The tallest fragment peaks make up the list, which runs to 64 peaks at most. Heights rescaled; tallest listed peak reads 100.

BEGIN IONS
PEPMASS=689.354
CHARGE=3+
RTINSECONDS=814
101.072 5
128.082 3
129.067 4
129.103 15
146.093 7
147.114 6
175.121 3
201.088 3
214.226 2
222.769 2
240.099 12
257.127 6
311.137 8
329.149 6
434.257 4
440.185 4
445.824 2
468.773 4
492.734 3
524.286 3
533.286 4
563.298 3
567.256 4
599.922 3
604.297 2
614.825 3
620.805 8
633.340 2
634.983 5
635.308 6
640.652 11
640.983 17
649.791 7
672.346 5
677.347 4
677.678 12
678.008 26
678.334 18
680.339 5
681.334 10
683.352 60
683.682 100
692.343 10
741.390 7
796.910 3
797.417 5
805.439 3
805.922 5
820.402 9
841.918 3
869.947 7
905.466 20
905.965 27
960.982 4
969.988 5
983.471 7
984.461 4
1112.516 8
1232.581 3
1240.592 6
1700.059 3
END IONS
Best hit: QQAEQIKKEYQEEMRK, probability 0.99
Molecular formula: C87H144N26O30S
Explained intensity: 69%
Protein match: ATP synthase subunit b (atpF, A0A8S0X330)
Protein positions: 54-69
Species: Acididesulfobacillus acetoxydans
Residues whose order the peaks leave open: E4-Q5, I6-K7, M14-R15
Matched peaks: 101.072 is a1; 129.103 is y1-H2O; 147.114 is y1; 201.088 is AE internal; 240.099 is b2-NH3; 257.127 is b2; 311.137 is b3-NH3; 329.149 is QAE internal; 434.257 is y3; 440.185 is b4-NH3; 468.773 is b8-H2O^2; 533.286 is b9-H2O^2; 563.298 is y4; 567.256 is b5-H2O; 614.825 is b10-H2O^2; 620.805 is y9^2; 680.339 is b6-H2O; 681.334 is b6-NH3; 683.352 is prec-H2O^3; 683.682 is prec-NH3^3; 692.343 is y5; 741.390 is y11^2; 796.910 is y12-NH3^2; 797.417 is y12-NH3^2+i; 820.402 is y6; 869.947 is y13^2; 905.466 is y14^2; 905.965 is y14^2+i; 960.982 is y15-NH3^2; 983.471 is y7; 1112.516 is y8; 1240.592 is y9

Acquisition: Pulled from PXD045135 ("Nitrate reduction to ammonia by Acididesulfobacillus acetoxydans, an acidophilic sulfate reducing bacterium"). Sample from Acididesulfobacillus acetoxydans. Cleaved with trypsin. Peptides were fragmented with HCD and the spectra were recorded on Orbitrap Exploris 480.